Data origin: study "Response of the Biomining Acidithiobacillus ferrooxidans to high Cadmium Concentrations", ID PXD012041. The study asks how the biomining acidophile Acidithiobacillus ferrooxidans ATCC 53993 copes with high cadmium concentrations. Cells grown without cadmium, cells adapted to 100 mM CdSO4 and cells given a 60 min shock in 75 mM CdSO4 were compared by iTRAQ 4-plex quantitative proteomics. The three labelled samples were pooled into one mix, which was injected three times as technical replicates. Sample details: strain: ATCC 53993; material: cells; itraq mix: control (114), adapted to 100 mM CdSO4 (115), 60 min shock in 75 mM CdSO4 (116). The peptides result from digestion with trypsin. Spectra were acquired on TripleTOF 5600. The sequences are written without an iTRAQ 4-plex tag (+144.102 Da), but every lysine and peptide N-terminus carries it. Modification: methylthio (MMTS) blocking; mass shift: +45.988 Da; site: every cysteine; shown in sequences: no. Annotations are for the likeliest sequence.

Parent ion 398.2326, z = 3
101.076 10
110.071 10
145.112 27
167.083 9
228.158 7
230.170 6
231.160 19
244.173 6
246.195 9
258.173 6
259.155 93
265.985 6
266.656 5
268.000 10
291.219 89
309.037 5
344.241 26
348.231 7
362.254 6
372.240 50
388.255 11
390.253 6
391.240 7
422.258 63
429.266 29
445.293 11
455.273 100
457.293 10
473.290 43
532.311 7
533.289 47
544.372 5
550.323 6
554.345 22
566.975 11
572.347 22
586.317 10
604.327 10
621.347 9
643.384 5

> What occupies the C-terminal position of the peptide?
K = lysine.

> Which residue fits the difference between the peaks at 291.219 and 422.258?
Between the peaks lies a gap of 131.039, matching methionine (M), for which the residue mass is 131.040.

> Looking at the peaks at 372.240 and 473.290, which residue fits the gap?
A residue mass of 101.048, that of threonine (T), matches the observed gap of 101.050.

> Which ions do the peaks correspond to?
b3-18 at 455.273; b1 at 259.155; y1 at 291.219; y2 at 422.258; b2 at 372.240; y3-17 at 533.289; b3 at 473.290; intact tag at 145.112; a2 at 344.241; b4-18 at 554.345; b4 at 572.347; a1 at 231.160; a3 at 445.293; y4-17 at 604.327; y4 at 621.347; y3-18 at 532.311; y3 at 550.323; b5 at 643.384

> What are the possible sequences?
NITVAQMK - very strong

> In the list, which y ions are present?
y1, y2, y3 and y4.

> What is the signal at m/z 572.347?
What appears at m/z 572.347 is b4, namely the first 4 residues (NITV), charge 1+.

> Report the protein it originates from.
Cytochrome C552 (DN052_11970, A0A2W1K3C0), residues 214 to 221; the same sequence is also encoded elsewhere (other genes: 1).

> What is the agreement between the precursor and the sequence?
That is an error of -10.8 ppm, since the calculated m/z is 398.2369.